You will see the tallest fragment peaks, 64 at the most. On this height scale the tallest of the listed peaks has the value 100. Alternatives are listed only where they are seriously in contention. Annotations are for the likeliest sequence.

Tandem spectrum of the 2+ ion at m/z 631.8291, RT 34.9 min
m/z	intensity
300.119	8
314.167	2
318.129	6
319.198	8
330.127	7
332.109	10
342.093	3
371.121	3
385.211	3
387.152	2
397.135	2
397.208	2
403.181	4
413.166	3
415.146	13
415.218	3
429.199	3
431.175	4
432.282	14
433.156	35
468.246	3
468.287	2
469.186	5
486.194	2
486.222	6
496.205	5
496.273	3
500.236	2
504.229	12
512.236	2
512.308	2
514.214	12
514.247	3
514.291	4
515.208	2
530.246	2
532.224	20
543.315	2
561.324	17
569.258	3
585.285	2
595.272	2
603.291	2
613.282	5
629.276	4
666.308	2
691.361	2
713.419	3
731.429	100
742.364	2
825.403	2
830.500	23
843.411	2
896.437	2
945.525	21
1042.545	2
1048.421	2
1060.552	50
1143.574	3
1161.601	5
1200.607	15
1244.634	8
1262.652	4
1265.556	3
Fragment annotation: {"300.12": "b3-H2O", "318.13": "b3", "319.20": "y3", "330.13": "internal-DDV", "332.11": "internal-TDD", "415.15": "b4-H2O", "415.22": "internal-AELT", "429.20": "internal-DDVV", "431.18": "internal-TDDV", "432.28": "y4", "433.16": "b4", "504.23": "a5", "514.21": "b5-H2O", "532.22": "b5", "543.32": "y5-H2O", "561.32": "y5", "613.28": "b6-H2O", "713.42": "y7-H2O", "731.43": "y7", "830.50": "y8", "945.53": "y9", "1042.55": "y10-H2O", "1060.55": "y10", "1161.60": "y11", "1262.65": "precursor"}
Call: TTDDVVAELTAK, very strong
Modifications: none; Chemical formula: C53H91N13O22; Calculated mass: 1261.6402 Da; Error: +2.8 ppm; Matched intensity: 75%; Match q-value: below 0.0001; From protein: Glucose-6-phosphate isomerase (pgi, B8GY92); Neutral mass: 1261.644 Da

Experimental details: Material from Caulobacter vibrioides NA1000 was analysed. Recorded for this sample: strain: NA1000; material: whole cells. The protease used was trypsin. The instrument in this experiment was timsTOF Pro.